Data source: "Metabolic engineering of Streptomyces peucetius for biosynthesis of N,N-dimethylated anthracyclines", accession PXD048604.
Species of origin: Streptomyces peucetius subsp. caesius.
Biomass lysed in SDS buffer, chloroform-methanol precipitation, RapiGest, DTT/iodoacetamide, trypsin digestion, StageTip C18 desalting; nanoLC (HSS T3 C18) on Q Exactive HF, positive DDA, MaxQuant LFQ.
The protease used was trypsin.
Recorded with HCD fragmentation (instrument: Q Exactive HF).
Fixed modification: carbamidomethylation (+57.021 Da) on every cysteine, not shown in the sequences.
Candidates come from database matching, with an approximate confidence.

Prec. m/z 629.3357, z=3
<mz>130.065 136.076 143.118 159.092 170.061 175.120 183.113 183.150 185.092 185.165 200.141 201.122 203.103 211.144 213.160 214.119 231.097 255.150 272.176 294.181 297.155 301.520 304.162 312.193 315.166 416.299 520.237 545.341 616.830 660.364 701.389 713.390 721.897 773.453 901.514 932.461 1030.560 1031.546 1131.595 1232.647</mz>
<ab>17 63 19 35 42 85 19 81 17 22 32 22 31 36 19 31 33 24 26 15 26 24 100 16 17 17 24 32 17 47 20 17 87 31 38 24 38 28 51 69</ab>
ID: GGVTEPLTTEQIDELKR
Assignment confidence: almost certain
Mods: none
Chemical formula: C80H136N22O30
Mass error: +3.2 ppm
Intensity explained: 65%
Neutral mass: 1884.985 Da
Residues the ladder does not order: G1-V3, P6-L7, L15-K16
Peak identities: y1 = 175.120, internal VT-H2O = 183.113, internal PL-CO = 183.150, internal TT-H2O = 185.092, y3-NH3 2+ = 200.141, internal VT = 201.122, internal TT = 203.103, internal PL = 211.144, b3 = 214.119, internal TE = 231.097, internal PLT-H2O = 294.181, b4-H2O = 297.155, internal PLT = 312.193, b4 = 315.166, y3 = 416.299, y4 = 545.341, y10 2+ = 616.830, y5 = 660.364, y12-NH3 2+ = 713.390, y12 2+ = 721.897, y6 = 773.453, y7 = 901.514, y8 = 1030.560, y9 = 1131.595, y10 = 1232.647